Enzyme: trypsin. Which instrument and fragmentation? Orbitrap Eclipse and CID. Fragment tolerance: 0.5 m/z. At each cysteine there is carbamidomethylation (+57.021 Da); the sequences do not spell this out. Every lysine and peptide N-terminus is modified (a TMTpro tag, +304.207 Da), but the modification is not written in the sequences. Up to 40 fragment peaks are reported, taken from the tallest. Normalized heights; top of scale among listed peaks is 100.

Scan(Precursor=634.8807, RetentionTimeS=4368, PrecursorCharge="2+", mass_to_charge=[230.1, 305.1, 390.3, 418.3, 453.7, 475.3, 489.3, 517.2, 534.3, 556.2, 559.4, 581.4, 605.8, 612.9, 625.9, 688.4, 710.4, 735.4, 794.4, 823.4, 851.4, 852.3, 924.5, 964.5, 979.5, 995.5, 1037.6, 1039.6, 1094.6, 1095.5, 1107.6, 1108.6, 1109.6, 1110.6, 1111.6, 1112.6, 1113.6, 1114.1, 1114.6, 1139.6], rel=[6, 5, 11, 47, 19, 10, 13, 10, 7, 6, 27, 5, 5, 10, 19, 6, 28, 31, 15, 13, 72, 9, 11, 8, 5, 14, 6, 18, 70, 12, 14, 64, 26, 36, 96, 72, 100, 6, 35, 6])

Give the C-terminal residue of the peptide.
Arginine (R)

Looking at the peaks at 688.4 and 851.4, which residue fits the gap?
Subtraction gives 163.0, which matches the residue mass of tyrosine (Y) (163.1).

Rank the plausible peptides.
LYEITAVR
Certainty: very strong
Other contenders: none

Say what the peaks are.
559.4 = y5, 688.4 = y6, 851.4 = y7, 418.3 = b1, 581.4 = b2, 710.4 = b3, 823.4 = b4, 924.5 = b5, 995.5 = b6, 1094.6 = b7, 390.3 = a1, 625.9 = precursor-H2O++, 852.3 = y7 M+1, 1095.5 = b7 M+1

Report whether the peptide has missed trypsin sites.
Zero.

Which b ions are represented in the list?
b1, b2, b3, b4, b5, b6 and b7.